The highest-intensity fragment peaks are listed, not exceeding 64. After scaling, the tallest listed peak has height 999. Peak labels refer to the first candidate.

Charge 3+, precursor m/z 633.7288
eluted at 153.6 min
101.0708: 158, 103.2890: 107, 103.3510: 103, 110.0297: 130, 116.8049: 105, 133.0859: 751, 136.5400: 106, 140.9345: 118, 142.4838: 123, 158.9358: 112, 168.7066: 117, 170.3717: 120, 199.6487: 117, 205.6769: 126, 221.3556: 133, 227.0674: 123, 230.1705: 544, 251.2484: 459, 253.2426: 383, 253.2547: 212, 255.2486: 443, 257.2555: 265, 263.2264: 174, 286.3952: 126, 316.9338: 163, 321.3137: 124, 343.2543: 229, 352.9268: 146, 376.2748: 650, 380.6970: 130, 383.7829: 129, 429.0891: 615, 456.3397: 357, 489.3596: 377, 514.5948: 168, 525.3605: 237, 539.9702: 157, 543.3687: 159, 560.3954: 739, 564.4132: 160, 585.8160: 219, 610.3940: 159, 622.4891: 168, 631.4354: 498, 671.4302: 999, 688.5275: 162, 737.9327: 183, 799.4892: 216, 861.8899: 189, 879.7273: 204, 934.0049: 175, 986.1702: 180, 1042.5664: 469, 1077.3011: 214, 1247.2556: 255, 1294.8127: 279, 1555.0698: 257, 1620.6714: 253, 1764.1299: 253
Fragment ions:
mz,ion
376.2748,y1 +K(tmt)
489.3596,y2 +I
560.3954,y3 +A
631.4354,y4 +A
343.2543,b1 +(tmt)-I
456.3397,b2 +L
543.3687,b3 +S
671.4302,b4 +Q
799.4892,b5 +Q
1042.5664,b7 +QD
525.3605,b3-H2O
101.0708,imm. Q
230.1705,whole tag
Sequences that fit:
  (tmt)-ILSQQQDLLAAIK(tmt), very strong, 99%
PTMs: a TMT 6/10/11-plex tag on the N-terminus and a TMT 6/10/11-plex tag on K13; Monoisotopic mass: 1898.1606 Da; Bond coverage: 10 of 12; Measured neutral mass: 1898.165 Da; Residues whose order the peaks leave open: Q6-D7

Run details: Species sampled: Cyprinodon variegatus. Sample conditions: run type: fraction series; material: liver; sex: male; TMT mix: 5 ethinyl estradiol 100 ng/L pools and 5 solvent control (DMSO) pools; time: 7 days exposure. The proteins were cleaved with trypsin. Recorded on LTQ Orbitrap Elite.